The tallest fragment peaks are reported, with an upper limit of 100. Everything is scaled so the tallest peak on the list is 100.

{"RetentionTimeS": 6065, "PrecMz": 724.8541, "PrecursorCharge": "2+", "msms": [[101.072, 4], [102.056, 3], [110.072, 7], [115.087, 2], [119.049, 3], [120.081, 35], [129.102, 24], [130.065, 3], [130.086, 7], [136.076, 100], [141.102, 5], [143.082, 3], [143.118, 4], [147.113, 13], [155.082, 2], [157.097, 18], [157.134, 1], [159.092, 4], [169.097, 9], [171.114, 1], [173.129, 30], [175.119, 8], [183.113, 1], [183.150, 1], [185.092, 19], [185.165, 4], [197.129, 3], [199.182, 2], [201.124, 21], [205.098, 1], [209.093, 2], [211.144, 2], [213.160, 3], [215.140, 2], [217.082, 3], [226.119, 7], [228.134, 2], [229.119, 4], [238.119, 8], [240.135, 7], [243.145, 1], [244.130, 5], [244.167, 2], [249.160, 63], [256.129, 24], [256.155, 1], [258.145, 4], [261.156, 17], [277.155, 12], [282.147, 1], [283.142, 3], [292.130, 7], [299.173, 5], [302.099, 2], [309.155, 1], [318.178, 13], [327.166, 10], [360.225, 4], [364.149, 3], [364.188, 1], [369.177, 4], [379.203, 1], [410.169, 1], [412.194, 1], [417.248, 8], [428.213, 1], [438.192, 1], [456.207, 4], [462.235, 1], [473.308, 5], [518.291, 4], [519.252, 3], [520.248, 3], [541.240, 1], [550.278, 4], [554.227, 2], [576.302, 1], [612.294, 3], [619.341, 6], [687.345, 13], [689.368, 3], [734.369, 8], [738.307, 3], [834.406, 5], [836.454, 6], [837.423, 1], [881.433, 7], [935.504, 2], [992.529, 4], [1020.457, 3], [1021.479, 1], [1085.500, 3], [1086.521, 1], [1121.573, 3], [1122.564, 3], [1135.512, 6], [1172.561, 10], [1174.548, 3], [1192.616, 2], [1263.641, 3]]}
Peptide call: YLSGFFDTTVGNK (confident, 99%)
Modified residues: none
Measured neutral mass: 1447.694 Da
Stretches of unproven order: Y1-L2, G4-F5
Fragment assignments: 136.076 = imm Y; 249.160 = a2; 120.081 = imm F; 173.129 = int. LS-CO; 129.102 = y1-H2O; 201.124 = int. LS; 157.097 = int. VG; 261.156 = y2; 147.113 = y1; 318.178 = y3; 277.155 = b2; 1172.561 = y11; 734.369 = y7; 417.248 = y4; 292.130 = int. SGF; 881.433 = y8; 240.135 = int. LSG-H2O; 130.086 = y1-NH3; 619.341 = y6; 244.130 = y2-NH3; 258.145 = int. LSG; 518.291 = y5; 364.149 = int. FDT; 217.082 = int. DT; 183.113 = int. LS-H2O; 410.169 = int. FFD; 243.145 = y2-H2O; 205.098 = int. GF; 364.188 = b3

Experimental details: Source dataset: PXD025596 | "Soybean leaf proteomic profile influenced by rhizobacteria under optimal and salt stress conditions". The sample was taken from Glycine max. Sample details: material: leaf; setting: growth chamber, vermiculite; time: 28 days after planting. The protease here was trypsin. Acquisition instrument: Q Exactive HF.